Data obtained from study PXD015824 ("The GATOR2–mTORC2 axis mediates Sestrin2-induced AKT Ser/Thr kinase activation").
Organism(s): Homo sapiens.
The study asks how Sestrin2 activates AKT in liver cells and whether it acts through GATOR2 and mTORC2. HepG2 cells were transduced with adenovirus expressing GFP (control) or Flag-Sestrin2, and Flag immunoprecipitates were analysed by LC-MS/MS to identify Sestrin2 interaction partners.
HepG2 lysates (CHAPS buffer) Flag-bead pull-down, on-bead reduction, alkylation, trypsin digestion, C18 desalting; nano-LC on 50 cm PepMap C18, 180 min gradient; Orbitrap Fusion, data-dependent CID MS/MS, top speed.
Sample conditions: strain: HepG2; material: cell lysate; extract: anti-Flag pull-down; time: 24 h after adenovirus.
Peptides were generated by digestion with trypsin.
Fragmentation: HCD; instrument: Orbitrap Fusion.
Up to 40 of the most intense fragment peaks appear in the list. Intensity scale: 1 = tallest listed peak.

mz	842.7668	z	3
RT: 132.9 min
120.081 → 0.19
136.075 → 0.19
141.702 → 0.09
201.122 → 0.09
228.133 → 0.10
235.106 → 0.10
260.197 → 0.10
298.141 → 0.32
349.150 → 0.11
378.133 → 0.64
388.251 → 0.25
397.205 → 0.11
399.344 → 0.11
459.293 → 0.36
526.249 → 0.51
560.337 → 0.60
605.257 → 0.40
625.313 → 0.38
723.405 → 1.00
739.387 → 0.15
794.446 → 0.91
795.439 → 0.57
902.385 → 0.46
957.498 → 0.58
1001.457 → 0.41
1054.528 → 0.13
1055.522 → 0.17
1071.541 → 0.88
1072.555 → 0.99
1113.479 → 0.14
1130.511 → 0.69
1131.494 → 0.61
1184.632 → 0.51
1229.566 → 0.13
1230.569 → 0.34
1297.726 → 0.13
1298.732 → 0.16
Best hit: FDDLNPEAVEVLLNYAYTAQLK
Confidence: almost certain
Other contenders: none found
Mods: none
Monoisotopic mass: 2525.2690 Da
Backbone bonds with an ion: 15 of 21
Organism: Homo sapiens
Stretches of unproven order: F1-D3, L4-N5, P6-A8, L21-K22
Interpreted peaks: y2 260.197, y3 388.251, y4 459.293, y5 560.337, y6 723.405, y7 794.446, y8 957.498, y9 1071.541, y10 1184.632, y11 1297.726, b3 378.133, b5 605.257, b8 902.385, b9 1001.457, b10 1130.511, b11 1229.566, y9-NH3 1054.528, b10-NH3 1113.479, a2 235.106, internal LN 228.133, internal PEA 298.141, internal NYA 349.150, internal PEAVE 526.249, Imm-F 120.081, Imm-Y 136.075, y9-NH3+i 1055.522, y11+i 1298.732